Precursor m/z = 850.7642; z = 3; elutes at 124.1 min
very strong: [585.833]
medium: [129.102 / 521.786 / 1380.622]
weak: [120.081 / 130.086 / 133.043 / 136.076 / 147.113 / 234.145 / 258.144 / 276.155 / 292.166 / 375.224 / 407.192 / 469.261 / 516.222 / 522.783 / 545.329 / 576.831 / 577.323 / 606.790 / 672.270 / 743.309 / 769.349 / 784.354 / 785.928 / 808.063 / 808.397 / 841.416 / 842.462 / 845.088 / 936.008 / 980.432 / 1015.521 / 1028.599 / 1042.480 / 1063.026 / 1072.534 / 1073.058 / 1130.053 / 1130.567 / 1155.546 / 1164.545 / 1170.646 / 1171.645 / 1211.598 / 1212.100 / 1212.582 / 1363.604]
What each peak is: 129.102 -> y1-H2O, 130.086 -> y1-NH3, 133.043 -> imm C(cam), 136.076 -> imm Y, 147.113 -> y1, 234.145 -> y2, 292.166 -> b2, 407.192 -> b3, 576.831 -> y10-H2O^2, 577.323 -> y10-NH3^2, 585.833 -> y10^2, 785.928 -> y14^2, 808.063 -> y20^3, 808.397 -> b13-H2O^2, 842.462 -> y15^2, 845.088 -> precursor-NH3^3, 980.432 -> b7, 1015.521 -> y17^2, 1072.534 -> y18^2, 1130.053 -> y19^2, 1164.545 -> b9, 1170.646 -> y10, 1171.645 -> y10 13C, 1211.598 -> y20^2, 1212.100 -> y20^2 13C, 1363.604 -> b11-NH3, 1380.622 -> b11
Best match: KYDNC[Carbamidomethyl]WLALTDPRDVARIESK (confident)
Modified residues: carbamidomethylation on C5; Calculated monoisotopic mass: 2549.2697 Da; Precursor mass error: +0.4 ppm; Intensity explained: 73%; Source protein: Phosphoenolpyruvate carboxykinase, cytosolic [GTP] (PCK1, P35558); Residues: 71-91; Measured neutral mass: 2549.271 Da

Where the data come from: Organism(s): Homo sapiens. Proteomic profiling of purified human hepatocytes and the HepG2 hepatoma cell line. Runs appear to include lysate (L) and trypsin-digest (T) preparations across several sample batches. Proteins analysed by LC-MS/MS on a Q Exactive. Recorded for this sample: method: Q Exactive, LC-MS/MS. Enzyme used for proteolysis: trypsin. MS2 fragmentation method: HCD.